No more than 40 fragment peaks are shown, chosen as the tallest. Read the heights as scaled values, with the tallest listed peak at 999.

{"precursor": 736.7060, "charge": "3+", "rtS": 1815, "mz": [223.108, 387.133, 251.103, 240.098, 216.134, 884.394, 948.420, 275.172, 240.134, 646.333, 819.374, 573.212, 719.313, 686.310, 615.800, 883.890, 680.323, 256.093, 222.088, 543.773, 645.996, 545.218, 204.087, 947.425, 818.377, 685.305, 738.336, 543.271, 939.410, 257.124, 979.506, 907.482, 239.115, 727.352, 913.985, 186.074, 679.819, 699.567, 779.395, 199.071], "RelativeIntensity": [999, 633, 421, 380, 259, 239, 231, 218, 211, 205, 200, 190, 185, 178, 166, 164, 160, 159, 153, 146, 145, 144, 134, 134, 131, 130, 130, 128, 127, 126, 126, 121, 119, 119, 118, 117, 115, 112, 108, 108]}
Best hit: SYMTKNVKYADKDFLEKQ (prob. 0.90)
PTMs: none; Chemical formula: C99H154N24O31S; Bond coverage: 5 of 17; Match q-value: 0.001; Order taken from the database: S1-Y2, T4-D11, D13-E16, K17-Q18
Peak assignments: 223.11 (a2+) | 251.10 (b2+) | 275.17 (y2+) | 979.51 (y16++) | 907.48 (y7+) | 913.99 (y15++) | 779.40 (y6+)

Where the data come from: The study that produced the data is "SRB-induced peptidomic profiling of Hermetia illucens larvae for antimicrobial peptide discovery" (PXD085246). Organism of origin: Hermetia illucens. Take into account that no protease digestion was applied to these peptides. The fragmentation method was HCD, and the measurements were made on Q Exactive HF-X.